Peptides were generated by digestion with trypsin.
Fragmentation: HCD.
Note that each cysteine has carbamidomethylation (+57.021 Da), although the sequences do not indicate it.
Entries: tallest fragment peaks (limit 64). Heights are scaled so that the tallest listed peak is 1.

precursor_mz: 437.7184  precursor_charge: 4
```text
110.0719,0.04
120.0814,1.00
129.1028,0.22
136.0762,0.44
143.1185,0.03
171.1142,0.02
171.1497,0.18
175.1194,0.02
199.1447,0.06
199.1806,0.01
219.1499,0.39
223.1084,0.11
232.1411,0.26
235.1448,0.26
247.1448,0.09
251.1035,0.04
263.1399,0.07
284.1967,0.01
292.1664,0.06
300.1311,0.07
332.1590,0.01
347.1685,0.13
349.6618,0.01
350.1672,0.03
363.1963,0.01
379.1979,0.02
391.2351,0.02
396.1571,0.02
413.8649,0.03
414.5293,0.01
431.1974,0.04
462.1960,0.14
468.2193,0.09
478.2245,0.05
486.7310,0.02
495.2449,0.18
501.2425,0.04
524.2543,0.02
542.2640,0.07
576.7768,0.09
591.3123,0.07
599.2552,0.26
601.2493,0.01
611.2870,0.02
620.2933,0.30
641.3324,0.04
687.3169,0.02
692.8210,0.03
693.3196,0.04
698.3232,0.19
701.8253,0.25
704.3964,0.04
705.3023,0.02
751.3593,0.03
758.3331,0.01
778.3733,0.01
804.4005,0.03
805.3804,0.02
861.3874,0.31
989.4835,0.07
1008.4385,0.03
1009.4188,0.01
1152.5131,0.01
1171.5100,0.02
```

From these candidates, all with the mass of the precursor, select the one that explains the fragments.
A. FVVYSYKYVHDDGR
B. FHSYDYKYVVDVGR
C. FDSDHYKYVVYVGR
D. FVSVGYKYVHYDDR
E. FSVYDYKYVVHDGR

(A)

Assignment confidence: high
Fragment matches: 120.0814 Imm-F, 136.0762 Imm-Y, 219.1499 a2, 861.3874 y7, 620.2933 y10 2+, 235.1448 internal VY-CO, 232.1411 y2, 599.2552 y5, 701.8253 y11 2+, 698.3232 y6, 171.1497 internal VV-CO, 495.2449 y8 2+, 462.1960 y4, 347.1685 y3, 223.1084 internal YS-CO, 247.1448 b2, 576.7768 y9 2+, 468.2193 y11 3+, 263.1399 internal VY, 989.4835 y8, 300.1311 y5 2+, 542.2640 internal YSYK, 292.1664 internal YK, 199.1447 internal VV, 501.2425 y12 3+, 251.1035 internal YS, 431.1974 y7 2+, 110.0719 Imm-H, 413.8649 y10 3+, 751.3593 y12 2+, 379.1979 internal SYK, 611.2870 y10-H2O 2+, 486.7310 y8-NH3 2+, 175.1194 y1, 391.2351 internal KYV, 349.6618 y6 2+, 778.3733 b13-H2O 2+